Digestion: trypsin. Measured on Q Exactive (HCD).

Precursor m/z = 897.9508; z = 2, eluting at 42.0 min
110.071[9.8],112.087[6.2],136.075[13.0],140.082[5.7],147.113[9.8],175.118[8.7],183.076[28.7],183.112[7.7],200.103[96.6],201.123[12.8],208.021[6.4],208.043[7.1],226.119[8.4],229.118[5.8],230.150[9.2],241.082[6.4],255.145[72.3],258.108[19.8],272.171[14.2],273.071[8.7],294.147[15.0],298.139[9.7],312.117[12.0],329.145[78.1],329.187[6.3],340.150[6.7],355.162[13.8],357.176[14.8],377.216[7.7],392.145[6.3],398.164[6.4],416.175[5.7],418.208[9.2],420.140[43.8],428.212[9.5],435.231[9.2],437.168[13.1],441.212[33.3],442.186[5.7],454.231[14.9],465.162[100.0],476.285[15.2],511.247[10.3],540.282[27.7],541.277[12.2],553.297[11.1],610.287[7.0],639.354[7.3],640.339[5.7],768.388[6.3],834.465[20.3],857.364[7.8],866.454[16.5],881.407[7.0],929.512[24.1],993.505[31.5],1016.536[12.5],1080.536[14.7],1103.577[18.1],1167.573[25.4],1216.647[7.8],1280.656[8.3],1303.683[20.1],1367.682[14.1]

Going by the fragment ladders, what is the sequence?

The precursor ion at m/z 897.9508 carries charge 2+, so its neutral mass is 1793.887 Da.

For the y series, read from the C-terminus and start from water plus a proton (19.018):
y1 147.113: +128.095 = K
y2 294.147: +147.034 = M(+15.99)
y3 441.212: +147.065 = F
y4 540.282: +99.070 = V
y5 639.354: +99.072 = V
y6 768.388: +129.034 = E
y8 993.505: +225.117 = a gap that fits P + Q (order open)
y9 1080.536: +87.031 = S
y10 1167.573: +87.037 = S
y11 1280.656: +113.083 = L/I
y12 1367.682: +87.026 = S
The whole peptide (MH+) lies 427.21 above the last y ion, matching a gap, not read here

b series, reading in from the N-terminus, initial value a proton (1.007):
b2 200.103: +199.096 = a gap that fits A + Q (order open)
b3 329.145: +129.042 = E
b4 428.212: +99.067 = V

What the steps support is [199.096]EVSLSS[225.117]EVVFM(ox)K; they leave the rest open. L stands for leucine or isoleucine, which have the same mass.

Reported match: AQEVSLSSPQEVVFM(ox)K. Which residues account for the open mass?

199.096 Da is AQ, whose residues add up to 199.096.
225.117 Da is PQ, whose residues add up to 225.111.
Whole peptide: calculated 1793.887 Da, measured 1793.887.

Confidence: 0.99
Fragment annotation: y1 +K at 147.11, y2 +M(ox) at 294.15, y3 +F at 441.21, y4 +V at 540.28, y5 +V at 639.35, y6 +E at 768.39, y8 +PQ at 993.51, y9 +S at 1080.54, y10 +S at 1167.57, y11 +L at 1280.66, y12 +S at 1367.68, b2 +AQ at 200.10, b3 +E at 329.15, b4 +V at 428.21, y2-CH4SO at 230.15, y3-CH4SO at 377.22, y4-CH4SO at 476.29, y8-CH4SO at 929.51, y9-CH4SO at 1016.54, y10-CH4SO at 1103.58, y11-CH4SO at 1216.65, y12-CH4SO at 1303.68, b2-NH3 at 183.08, b3-NH3 at 312.12, int(PQE) at 355.16, int(QEV) at 357.18, int(PQEV) at 454.23, int(PQEVV) at 553.30